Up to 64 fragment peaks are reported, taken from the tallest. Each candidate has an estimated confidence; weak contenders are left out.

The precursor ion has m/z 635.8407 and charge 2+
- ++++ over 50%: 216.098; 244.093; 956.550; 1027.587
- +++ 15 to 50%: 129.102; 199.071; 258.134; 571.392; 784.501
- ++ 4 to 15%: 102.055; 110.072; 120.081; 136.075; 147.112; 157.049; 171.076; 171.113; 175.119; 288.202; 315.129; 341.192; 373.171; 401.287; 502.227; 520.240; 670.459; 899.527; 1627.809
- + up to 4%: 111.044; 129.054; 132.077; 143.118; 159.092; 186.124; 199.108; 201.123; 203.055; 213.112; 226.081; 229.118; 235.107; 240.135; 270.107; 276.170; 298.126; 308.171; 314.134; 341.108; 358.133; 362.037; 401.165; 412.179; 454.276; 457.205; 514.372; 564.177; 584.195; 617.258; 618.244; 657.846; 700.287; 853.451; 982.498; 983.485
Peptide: GE[+57.0215]AGDNVGLLLR
Probability: 0.50
Other contenders: [+57.0215]-GEAGDNVGLLLR (prob. 0.20); anything else (prob. 0.30)
The site of the modification is ambiguous.
What each peak is (first sequence): 175.119: y1, 288.202: y2, 401.287: y3, 514.372: y4, 571.392: y5, 670.459: y6, 784.501: y7, 899.527: y8, 956.550: y9, 1027.587: y10, 244.093: b2, 315.129: b3, 700.287: b7, 983.485: b10, 226.081: b2-H2O, 584.195: b6-NH3, 216.098: a2, 143.118: int(GL-CO), 171.113: int(GL), 358.133: int(AGDN)

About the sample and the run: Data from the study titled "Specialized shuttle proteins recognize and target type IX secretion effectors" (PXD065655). The sample analysed here came from Flavobacterium johnsoniae. The sample: strain: CJ1827 (streptomycin-resistant derivative of ATCC 17061); material: cell lysate; medium: Casitone Yeast Extract (CYE); extract: anti-GFP co-immunoprecipitation after DSSO cross-linking. The digest was prepared with trypsin. The peptides were measured on Q Exactive Plus. Processing: isotope clusters collapsed and converted to charge 1; other peaks left as measured.